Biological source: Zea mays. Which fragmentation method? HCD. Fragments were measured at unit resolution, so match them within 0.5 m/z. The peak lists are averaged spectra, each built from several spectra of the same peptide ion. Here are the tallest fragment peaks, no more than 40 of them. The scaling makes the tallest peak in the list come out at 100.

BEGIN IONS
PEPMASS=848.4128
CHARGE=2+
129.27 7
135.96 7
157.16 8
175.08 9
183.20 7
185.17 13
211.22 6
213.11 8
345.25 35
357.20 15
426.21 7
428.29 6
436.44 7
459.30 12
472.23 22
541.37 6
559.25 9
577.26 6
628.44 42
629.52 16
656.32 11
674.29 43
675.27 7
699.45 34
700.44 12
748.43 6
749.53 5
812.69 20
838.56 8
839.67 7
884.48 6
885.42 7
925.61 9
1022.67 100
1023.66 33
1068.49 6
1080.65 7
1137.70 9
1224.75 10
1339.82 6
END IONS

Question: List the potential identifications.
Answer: PSGDDSDPLLAPADGIR [99%]

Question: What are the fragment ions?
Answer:
175.08  y1
185.17  b2
345.25  y3
357.20  b4
472.23  b5
541.37  b6-H2O
559.25  b6
628.44  y6
629.52  y6 M+1
656.32  b7-H2O
674.29  b7
675.27  b7 M+1
699.45  y7
700.44  y7 M+1
812.69  y8
884.48  b9
925.61  y9
1022.67  y10
1023.66  y10 M+1
1068.49  b11
1137.70  y11
1224.75  y12
1339.82  y13

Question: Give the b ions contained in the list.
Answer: b2, b4, b5, b6, b7, b9 and b11.

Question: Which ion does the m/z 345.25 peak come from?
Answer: That's y3 at m/z 345.25, in other words the last 3 residues (GIR), charge 1+.

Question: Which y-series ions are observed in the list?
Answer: y1, y3, y6, y7, y8, y9, y10, y11, y12 and y13.